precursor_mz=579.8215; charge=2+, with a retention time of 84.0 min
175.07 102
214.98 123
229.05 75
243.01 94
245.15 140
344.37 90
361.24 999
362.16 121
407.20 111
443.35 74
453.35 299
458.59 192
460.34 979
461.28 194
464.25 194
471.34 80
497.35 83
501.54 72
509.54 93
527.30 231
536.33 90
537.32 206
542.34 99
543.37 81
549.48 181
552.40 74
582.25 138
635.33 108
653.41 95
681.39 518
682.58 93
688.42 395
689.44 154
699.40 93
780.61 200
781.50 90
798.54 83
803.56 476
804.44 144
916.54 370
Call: ELLDEVVSVR
Reliability: 99%
Molecular formula: C50H87N13O18
Theoretical neutral mass: 1157.6292 Da
Error: -0.7 ppm
Cleavages seen: 6 of 9
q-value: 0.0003
Observed mass: 1157.628 Da
Interpreted peaks:
175.07: y1
243.01: b2
361.24: y3
362.16: y3 isotope
453.35: b4-18
460.34: y4
461.28: y4 isotope
471.34: b4
542.34: y5-17
582.25: b5-18
681.39: b6-18
682.58: b6-18 isotope
688.42: y6
689.44: y6 isotope
699.40: b6
798.54: b7
803.56: y7
804.44: y7 isotope
916.54: y8

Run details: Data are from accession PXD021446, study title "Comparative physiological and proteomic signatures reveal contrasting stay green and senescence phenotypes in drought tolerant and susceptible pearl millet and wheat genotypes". Organisms in this study: Triticum aestivum and [Pennisetum] glaucum subsp. monodii. Comparative physiological and proteomic study of drought stress responses in drought-tolerant and susceptible genotypes of pearl millet (843-22B, ICTP8203) and wheat (White Fife, TRI 5630). Roots, leaves and seeds were collected from well-watered control and drought-stressed plants with four biological replicates per condition to define stay-green and senescence proteome signatures. Recorded for this sample: extract: total protein, SDS-PAGE pre-fractionated, in-gel tryptic digest. enzyme=trypsin. The peptide ions were fragmented by CID; the mass spectrometer was LTQ Orbitrap Elite. Low-resolution MS/MS; allow 0.5 m/z on fragment masses.